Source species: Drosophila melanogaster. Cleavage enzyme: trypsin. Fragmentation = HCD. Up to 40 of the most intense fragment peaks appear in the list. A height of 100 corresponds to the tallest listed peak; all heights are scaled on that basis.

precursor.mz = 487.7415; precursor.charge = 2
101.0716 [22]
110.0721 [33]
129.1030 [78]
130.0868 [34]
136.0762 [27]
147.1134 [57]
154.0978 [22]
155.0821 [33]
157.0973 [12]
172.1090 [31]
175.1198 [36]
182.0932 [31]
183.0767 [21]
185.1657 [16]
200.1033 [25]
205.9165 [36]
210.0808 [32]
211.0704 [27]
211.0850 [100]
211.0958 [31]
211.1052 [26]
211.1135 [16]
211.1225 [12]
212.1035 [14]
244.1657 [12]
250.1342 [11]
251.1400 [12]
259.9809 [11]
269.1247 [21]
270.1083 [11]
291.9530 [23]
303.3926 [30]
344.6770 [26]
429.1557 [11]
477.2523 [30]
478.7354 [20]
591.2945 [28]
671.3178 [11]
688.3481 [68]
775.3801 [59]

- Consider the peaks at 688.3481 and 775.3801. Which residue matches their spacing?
  Observed 87.0320, residue mass 87.0320, matched to serine (S).

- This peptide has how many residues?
  9 amino acid residues.

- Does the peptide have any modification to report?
  Yes, it has carbamidomethylation on C7.

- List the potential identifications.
  QASPNGC[Carbamidomethyl]IK
Certainty: very strong, 99%

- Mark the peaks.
  - y1-H2O, 129.1030
- y6, 688.3481
- y7, 775.3801
- y1, 147.1134
- y1-NH3, 130.0868
- a2, 172.1090
- b2-H2O, 182.0932
- y4, 477.2523
- y5, 591.2945
- y6++, 344.6770
- b2, 200.1033
- a1, 101.0716
- b3-H2O, 269.1247
- b2-NH3, 183.0767
- precursor-H2O++, 478.7354
- internal-PN, 212.1035
- internal-PNGC[Carbamidomethyl], 429.1557
- b3-NH3, 270.1083
- y6-NH3, 671.3178

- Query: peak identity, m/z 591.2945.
  m/z 591.2945 corresponds to y5, i.e. the last 5 residues (NGCIK), charge 1+.

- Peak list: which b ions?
  b2.

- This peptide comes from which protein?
  Protein FMC1 homolog (CG34117-RA, Q0IGZ9), residues 22 to 30; it is shared, with other genes numbering 1.